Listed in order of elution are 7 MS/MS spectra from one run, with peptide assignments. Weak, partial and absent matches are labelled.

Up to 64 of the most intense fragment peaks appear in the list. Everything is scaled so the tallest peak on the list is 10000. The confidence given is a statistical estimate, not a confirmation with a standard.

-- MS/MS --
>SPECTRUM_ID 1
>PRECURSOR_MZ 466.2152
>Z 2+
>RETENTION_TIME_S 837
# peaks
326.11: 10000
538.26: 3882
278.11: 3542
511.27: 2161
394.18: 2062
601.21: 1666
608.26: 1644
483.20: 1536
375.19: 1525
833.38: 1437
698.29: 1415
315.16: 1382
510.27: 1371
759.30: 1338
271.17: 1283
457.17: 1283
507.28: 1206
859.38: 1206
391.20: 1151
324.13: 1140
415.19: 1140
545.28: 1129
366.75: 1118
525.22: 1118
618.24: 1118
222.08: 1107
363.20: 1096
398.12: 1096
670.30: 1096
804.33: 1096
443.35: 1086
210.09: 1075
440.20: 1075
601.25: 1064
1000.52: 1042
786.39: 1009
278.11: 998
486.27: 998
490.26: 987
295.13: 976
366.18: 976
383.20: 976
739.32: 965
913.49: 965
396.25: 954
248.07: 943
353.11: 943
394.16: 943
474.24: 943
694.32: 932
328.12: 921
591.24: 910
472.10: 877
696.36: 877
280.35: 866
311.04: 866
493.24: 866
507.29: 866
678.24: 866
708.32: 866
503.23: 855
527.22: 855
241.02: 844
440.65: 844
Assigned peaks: no assignments
Rank 1: none found

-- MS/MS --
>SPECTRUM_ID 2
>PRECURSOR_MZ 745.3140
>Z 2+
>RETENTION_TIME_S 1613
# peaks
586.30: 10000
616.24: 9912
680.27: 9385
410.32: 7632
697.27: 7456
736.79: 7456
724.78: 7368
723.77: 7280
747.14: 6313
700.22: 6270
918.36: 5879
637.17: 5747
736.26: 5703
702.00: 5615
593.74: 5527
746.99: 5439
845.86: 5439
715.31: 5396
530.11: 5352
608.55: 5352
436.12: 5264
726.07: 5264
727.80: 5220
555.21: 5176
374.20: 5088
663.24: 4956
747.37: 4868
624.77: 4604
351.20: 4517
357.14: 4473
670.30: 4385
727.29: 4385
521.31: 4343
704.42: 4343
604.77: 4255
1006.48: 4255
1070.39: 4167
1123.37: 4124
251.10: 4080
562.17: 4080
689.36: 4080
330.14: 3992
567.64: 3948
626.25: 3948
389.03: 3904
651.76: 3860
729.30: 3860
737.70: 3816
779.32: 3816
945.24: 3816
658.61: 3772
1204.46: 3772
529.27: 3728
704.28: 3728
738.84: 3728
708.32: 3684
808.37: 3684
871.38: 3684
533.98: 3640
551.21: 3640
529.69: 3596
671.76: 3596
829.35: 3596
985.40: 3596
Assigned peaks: no assignments
Rank 1: none found

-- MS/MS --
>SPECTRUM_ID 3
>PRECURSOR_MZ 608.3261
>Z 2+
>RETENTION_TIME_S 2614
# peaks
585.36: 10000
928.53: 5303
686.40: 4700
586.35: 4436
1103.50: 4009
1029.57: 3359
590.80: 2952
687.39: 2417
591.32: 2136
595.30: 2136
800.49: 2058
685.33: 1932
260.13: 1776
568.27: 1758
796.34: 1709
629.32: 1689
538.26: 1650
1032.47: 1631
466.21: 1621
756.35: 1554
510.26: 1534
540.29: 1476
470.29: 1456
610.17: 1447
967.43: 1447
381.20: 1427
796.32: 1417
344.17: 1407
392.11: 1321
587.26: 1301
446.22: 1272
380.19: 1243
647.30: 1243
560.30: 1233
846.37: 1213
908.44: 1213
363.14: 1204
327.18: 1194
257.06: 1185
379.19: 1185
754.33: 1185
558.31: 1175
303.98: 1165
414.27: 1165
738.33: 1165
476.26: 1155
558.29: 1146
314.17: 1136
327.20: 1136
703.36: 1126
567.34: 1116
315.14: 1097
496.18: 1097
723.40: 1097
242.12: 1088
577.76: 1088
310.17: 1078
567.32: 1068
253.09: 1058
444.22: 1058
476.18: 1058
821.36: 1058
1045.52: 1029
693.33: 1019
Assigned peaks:
470.29	y4-H2O
567.34	y5-H2O
585.36	y5
686.40	y6
928.53	y8
1029.57	y9
Rank 1: WTELTPEVLK (prob. 60%)

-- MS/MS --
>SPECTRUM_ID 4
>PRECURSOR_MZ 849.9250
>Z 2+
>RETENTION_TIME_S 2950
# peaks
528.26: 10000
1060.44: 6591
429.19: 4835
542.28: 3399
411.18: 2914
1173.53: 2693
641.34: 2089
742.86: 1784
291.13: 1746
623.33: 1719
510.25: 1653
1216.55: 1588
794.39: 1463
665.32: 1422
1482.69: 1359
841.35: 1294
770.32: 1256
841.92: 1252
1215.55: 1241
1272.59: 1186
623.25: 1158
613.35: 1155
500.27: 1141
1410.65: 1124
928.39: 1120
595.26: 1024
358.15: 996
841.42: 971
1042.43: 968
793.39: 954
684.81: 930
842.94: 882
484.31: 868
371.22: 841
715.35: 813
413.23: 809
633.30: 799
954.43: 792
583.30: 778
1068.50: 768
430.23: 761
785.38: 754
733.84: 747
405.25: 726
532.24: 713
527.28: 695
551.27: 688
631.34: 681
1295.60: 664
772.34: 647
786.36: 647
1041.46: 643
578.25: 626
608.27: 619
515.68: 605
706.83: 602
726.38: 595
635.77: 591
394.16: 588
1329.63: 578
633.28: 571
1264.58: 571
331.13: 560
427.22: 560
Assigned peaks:
371.22	b4
484.31	b5
608.27	y11²⁺
631.34	b6
742.86	y14²⁺
793.39	y15²⁺
1068.50	y10
1295.60	b12
1410.65	y13-NH3
Rank 1: ITGVLM[Oxidation]TDSDFVSAVK (prob. 80%)

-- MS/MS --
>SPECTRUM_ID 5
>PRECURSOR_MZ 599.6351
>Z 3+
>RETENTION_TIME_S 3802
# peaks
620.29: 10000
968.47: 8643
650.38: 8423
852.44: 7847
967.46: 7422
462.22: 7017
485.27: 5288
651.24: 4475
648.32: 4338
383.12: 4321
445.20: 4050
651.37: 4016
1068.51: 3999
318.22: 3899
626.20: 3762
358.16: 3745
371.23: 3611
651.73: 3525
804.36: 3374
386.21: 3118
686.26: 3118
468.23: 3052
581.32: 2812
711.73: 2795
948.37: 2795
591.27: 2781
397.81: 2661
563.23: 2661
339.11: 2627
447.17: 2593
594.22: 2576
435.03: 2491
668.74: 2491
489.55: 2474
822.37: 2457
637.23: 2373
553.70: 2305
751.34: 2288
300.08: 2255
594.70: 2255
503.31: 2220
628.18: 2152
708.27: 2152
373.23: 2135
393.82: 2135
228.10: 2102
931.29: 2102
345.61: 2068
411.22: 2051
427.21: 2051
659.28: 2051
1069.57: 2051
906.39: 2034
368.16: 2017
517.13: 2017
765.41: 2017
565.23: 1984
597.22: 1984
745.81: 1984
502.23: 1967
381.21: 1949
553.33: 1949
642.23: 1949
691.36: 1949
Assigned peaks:
386.21	b4
468.23	b5-NH3
485.27	b5
503.31	y5
581.32	b6-NH3
591.27	y11-H2O²⁺
648.32	y12-NH3²⁺
650.38	y6
765.41	y7
852.44	y8
967.46	y9
1068.51	y10
Rank 1: NITGVLMTDSDFVSAVK (prob. 99%)
Precursor mass error: -10.6 ppm
Backbone bonds with an ion: 8 of 16
Order taken from the database: N1-G4, L6-M7, V13-K17

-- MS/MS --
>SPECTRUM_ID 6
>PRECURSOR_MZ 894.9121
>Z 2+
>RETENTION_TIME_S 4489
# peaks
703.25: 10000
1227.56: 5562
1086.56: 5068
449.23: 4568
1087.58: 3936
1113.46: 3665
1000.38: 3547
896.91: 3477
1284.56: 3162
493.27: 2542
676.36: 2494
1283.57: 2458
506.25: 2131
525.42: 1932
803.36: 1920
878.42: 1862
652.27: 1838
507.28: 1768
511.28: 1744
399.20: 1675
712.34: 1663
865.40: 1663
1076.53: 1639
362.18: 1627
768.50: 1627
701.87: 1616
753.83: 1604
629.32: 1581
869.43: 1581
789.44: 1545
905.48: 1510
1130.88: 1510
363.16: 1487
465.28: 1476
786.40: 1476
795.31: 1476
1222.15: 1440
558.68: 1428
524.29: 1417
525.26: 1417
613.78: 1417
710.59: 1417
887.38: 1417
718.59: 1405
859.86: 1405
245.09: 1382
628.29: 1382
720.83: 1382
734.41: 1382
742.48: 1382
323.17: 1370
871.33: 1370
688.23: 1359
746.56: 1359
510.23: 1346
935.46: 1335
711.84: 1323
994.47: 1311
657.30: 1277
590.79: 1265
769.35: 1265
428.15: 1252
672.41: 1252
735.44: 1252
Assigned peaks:
428.15	b4-H2O
449.23	y4
506.25	y5
676.36	y7
703.25	b6
789.44	y8
871.33	b8
1000.38	b9
1086.56	y11
1113.46	b10
1283.57	b12
Rank 1: STC[Carbamidomethyl]PPC[Carbamidomethyl]PAELLGGPSVF (prob. 85%)
Precursor mass error: -7.0 ppm
Backbone bonds with an ion: 6 of 16
Order taken from the database: S1-C6, P7-A8, L11-G12, P14-F17

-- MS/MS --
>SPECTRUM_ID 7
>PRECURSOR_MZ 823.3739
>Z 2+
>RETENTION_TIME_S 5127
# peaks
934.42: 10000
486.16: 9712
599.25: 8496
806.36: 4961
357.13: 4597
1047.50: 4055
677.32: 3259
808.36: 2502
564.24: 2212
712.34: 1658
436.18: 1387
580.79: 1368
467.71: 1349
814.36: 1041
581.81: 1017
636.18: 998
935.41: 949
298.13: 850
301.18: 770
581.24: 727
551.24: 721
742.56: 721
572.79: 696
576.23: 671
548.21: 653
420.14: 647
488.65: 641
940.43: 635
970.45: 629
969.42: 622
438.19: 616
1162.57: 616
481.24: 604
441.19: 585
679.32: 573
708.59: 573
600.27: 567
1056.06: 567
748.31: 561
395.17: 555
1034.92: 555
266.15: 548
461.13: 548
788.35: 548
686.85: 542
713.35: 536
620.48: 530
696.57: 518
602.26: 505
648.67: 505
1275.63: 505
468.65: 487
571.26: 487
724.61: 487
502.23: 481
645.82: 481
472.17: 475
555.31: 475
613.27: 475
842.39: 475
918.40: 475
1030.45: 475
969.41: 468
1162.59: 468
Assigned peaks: no assignments
Rank 1: no peptide assigned

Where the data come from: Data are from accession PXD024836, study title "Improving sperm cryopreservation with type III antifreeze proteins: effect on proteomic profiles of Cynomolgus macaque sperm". Recorded for this sample: organism: Macaca fascicularis; material: sperm. The peptides result from digestion with trypsin. The peptides were measured on timsTOF Pro.